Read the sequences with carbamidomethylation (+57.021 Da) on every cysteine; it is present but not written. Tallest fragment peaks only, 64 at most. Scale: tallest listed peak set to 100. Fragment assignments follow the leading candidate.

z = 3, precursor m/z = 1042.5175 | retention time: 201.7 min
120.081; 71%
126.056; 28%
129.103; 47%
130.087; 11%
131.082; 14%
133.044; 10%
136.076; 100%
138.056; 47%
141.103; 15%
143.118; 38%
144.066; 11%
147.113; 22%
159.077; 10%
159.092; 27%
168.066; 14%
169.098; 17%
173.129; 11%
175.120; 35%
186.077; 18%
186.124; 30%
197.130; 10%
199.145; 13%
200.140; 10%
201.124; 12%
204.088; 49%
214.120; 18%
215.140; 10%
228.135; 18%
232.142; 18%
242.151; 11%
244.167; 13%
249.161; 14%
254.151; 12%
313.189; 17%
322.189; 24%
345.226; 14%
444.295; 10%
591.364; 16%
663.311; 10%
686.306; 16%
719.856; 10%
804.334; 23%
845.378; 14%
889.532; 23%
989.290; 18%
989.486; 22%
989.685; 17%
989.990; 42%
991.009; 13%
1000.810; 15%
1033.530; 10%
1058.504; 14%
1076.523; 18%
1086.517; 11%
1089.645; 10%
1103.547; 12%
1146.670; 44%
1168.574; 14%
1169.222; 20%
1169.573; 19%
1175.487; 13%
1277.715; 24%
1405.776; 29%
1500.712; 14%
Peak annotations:
mz,ion
175.120,y1
232.142,y2
345.226,y3
444.295,y4
591.364,y5
889.532,y8
1089.645,y10
1146.670,y11
1277.715,y12
1405.776,y13
686.306,b5
804.334,b13++
120.081,imm. F
133.044,imm. C(cam)
136.076,imm. Y
Candidates:
1. HCQLFTQDEGNNYIQMGSINALFVLGR (confidence 0.90)
Elemental formula: C136H209N39O42S2
Precursor mass error: +14.3 ppm
Matched intensity: 33%
Bonds covered: 12 of 26
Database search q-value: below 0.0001
Source protein: ATP-citrate synthase (A0A8R2R5N8)
Protein positions: 1028-1054
Protein's organism: Bombyx mori
Precursor neutral mass: 3124.531 Da
Order taken from the database: H1-F5, T6-Y13, S18-I19, N20-L22

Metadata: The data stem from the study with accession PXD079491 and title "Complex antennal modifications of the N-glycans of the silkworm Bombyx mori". Sample organism: Bombyx mori. Sample details: extract: HILIC glycopeptide enrichment, trypsin in-solution digest. Protein cleavage by trypsin. Acquisition details: instrument Q Exactive HF, fragmentation HCD.